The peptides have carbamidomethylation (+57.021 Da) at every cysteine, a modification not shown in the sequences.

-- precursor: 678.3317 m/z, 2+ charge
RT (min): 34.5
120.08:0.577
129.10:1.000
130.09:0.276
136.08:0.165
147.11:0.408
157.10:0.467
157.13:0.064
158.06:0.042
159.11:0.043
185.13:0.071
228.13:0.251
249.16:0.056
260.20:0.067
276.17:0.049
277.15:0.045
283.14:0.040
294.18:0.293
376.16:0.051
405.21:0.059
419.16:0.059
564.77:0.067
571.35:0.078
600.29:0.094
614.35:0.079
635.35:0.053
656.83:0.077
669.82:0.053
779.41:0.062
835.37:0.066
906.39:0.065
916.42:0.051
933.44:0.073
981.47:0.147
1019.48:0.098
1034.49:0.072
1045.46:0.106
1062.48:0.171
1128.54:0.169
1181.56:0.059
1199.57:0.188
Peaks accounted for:
120.08,imm. F
129.10,a1
130.09,y1-NH3
147.11,y1
157.10,b1
228.13,b2
276.17,y2-H2O
277.15,y2-NH3
294.18,y2
405.21,y3-H2O
564.77,y9++
600.29,y10++
669.82,precursor-NH3++
779.41,y6
916.42,b8-NH3
933.44,b8
981.47,y8
1034.49,a9
1045.46,b9-NH3
1062.48,b9
1128.54,y9
1181.56,y10-H2O
1199.57,y10
Proposed peptide: (carb)-IAFSDRAEEFK 99%
Modifications: carbamylation on the N-terminus
Monoisotopic mass: 1354.6517 Da
Mass error: -2.1 ppm
Source protein: Peroxiredoxin-1 (PRDX1, Q06830)
Location: 57-67
Residues whose order the peaks leave open: S4-D5, R6-E8

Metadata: Origin (species): Homo sapiens. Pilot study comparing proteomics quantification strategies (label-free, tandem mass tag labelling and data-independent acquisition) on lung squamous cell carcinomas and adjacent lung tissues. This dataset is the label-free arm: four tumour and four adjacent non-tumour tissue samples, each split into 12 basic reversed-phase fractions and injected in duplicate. Experimental condition: material: lung tissue; clinical group: lung squamous cell carcinoma tumor; method: label-free LC-MS/MS, Q Exactive, basic reversed-phase fractionation; fraction: bRPLC fraction 08. Fragmented by HCD.